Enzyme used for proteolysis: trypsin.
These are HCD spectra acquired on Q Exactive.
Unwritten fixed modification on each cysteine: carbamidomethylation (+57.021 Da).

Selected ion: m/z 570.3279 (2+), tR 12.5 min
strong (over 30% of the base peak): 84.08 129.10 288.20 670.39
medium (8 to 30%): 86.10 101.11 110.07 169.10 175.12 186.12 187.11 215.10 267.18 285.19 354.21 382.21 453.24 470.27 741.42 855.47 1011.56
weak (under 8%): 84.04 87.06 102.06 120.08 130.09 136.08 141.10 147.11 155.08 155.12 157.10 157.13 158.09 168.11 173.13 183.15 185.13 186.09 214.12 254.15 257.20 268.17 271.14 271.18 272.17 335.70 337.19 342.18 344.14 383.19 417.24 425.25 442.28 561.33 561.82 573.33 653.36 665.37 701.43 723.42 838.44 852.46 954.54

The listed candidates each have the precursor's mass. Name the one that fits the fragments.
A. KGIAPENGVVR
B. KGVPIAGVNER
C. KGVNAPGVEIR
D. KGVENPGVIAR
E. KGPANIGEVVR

Option C.

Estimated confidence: 90%
Fragment ions: immonium E-H2O = 84.04, immonium K-NH3 = 84.08, immonium L/I = 86.10, immonium N = 87.06, a1 = 101.11, immonium E = 102.06, int. GV-CO = 129.10, int. PG = 155.08, int. GV = 157.10, y1-NH3 = 158.09, b2-H2O = 168.11, b2-NH3 = 169.10, y1 = 175.12, int. NA = 186.09, b2 = 186.12, int. VN = 214.12, int. PGV = 254.15, a3 = 257.20, b3-H2O = 267.18, b3-NH3 = 268.17, int. GVN = 271.14, y2-NH3 = 271.18, b3 = 285.19, y2 = 288.20, y6++ = 335.70, int. GVNA = 342.18, b4-NH3 = 382.21, int. PGVE = 383.19, y3 = 417.24, a5 = 442.28, b5-NH3 = 453.24, b5 = 470.27, prec-H2O++ = 561.33, prec-NH3++ = 561.82, y5 = 573.33, y6-NH3 = 653.36, y6 = 670.39, b8 = 723.42, y7 = 741.42, y8-NH3 = 838.44, b9 = 852.46, y8 = 855.47, y9 = 954.54, y10 = 1011.56